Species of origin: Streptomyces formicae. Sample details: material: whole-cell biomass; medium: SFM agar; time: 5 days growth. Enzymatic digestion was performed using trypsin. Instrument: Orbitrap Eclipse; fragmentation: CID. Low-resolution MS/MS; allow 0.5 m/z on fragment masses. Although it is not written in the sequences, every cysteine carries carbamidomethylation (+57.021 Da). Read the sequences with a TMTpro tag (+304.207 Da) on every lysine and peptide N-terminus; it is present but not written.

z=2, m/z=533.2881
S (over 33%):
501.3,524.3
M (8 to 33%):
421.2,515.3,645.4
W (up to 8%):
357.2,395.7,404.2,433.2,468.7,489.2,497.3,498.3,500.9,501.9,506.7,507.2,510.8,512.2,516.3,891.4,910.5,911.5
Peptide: GAPDVM(+15.99)R (confident, 98%)
PTMs: oxidation on M6 | Chemical formula: C38[13C]7H77N11[15N]2O14S | Bonds covered: 1 of 6 | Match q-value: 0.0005 | Stretches of unproven order: G1-D4, V5-R7
Annotated peaks: y3 (421.2), prec-H2O(2+) (524.3), b4 (645.4)